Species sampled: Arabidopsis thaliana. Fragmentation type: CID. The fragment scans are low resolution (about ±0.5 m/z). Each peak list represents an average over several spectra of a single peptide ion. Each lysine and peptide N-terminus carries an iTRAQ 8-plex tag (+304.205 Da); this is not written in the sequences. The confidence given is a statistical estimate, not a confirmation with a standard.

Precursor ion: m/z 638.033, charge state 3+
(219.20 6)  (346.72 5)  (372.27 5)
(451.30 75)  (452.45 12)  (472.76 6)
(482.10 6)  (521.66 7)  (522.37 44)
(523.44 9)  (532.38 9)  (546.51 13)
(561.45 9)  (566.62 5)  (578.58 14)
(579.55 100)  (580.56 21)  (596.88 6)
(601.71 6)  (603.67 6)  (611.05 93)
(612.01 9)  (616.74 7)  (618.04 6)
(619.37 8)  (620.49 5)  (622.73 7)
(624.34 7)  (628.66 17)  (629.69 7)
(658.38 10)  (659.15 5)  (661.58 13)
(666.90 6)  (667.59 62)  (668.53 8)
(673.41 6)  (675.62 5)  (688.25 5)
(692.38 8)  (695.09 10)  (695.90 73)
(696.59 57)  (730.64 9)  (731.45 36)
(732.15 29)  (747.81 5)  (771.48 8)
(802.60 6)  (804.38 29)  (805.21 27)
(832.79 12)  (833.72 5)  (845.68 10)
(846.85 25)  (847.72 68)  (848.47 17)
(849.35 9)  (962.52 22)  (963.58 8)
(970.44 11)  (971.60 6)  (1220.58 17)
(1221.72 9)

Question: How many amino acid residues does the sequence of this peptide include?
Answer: The peptide is 12 residues long.

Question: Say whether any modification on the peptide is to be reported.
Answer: No, nothing to report.

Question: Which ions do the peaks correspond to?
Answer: y1 +K at 451.30 | y2 +A at 522.37 | y3 +G at 579.55 | y4 +L at 692.38 | y4++ at 346.72 | b2 +NL at 532.38 | b6 at 962.52 | b7++ +E at 546.51 | b8 +E at 1220.58 | b8++ at 611.05 | b9++ +L at 667.59 | b10++ +G at 695.90 | b11++ +A at 731.45 | y3-H2O at 561.45 | y5-NH3 at 804.38 | b6-H2O++ at 472.76 | b9-H2O++ at 658.38 | y1 13C at 452.45 | y2 13C at 523.44 | y3 13C at 580.56 | b6 13C at 963.58 | b8 13C at 1221.72

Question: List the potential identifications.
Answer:
- NLESTIEELGAK (prob. 0.99)

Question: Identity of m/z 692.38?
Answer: Identity of m/z 692.38: y4 - the last 4 residues (LGAK), charge 1+.

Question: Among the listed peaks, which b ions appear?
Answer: b2, b6, b7, b8, b9, b10 and b11.

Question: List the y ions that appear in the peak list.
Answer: y1, y2, y3 and y4.